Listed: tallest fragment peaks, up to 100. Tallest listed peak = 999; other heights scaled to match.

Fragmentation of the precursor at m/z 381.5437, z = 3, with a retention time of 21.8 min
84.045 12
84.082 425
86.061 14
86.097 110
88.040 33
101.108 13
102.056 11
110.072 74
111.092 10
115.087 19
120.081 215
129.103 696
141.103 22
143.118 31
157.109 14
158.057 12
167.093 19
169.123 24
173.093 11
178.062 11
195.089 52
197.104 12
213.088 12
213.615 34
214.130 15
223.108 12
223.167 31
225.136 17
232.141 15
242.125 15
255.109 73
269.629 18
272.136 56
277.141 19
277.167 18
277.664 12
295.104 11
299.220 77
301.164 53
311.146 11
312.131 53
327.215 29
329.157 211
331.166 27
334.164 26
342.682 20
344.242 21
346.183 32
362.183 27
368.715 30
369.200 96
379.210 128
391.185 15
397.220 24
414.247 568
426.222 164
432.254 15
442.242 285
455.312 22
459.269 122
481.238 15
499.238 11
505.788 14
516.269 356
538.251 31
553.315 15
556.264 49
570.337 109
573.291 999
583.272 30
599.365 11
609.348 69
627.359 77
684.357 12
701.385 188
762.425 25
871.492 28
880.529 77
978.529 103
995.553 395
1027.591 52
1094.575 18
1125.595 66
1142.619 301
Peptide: DRGIKGHRGF
Estimated confidence: 0.99
Also possible: n/a
Modified residues: none; Molecular formula: C49H79N19O13; Calculated mass: 1141.6105 Da; Error: -1.1 ppm; Bond coverage: 8 of 9; Protein match: Collagen alpha-1(I) chain (COL1A1, P02452); Species: Homo sapiens; Stretches of unproven order: G9-F10
Labelled peaks: 84.082 is imm K-NH3, 86.097 is imm L/I, 88.040 is a1, 101.108 is imm K, 110.072 is imm H, 120.081 is imm F, 167.093 is int(GH-CO), 195.089 is int(GH), 214.130 is int(RG), 223.108 is y2, 255.109 is b2-NH3, 272.136 is b2, 301.164 is a3, 311.146 is b3-H2O, 312.131 is b3-NH3, 327.215 is int(RGI), 329.157 is b3, 342.682 is y6-NH3++, 362.183 is y3-NH3, 379.210 is y3, 414.247 is a4, 442.242 is b4, 455.312 is int(RGIK), 499.238 is y4-NH3, 505.788 is y9-NH3++, 516.269 is y4, 553.315 is b5-NH3, 556.264 is y5-NH3, 570.337 is b5, 573.291 is y5, 599.365 is a6, 609.348 is b6-H2O, 627.359 is b6, 684.357 is y6-NH3, 701.385 is y6, 871.492 is y8, 1027.591 is y9, 1142.619 is prec

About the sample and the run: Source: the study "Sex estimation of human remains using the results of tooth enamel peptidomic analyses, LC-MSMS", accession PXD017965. Sample from Homo sapiens. The study tests whether LC-MS/MS peptidomics of tooth enamel can estimate the sex of human remains by detecting X- and Y-chromosome amelogenin peptides. Teeth from 23 individuals of different archaeological age, preservation state and tooth generation (deciduous and permanent) were acid-etched and analysed. Two teeth were etched three times in succession; the others were etched once. The sample: material: tooth enamel (archaeological remains). The peptides went into the measurement without being digested by a protease. Note that the instrument was Q Exactive.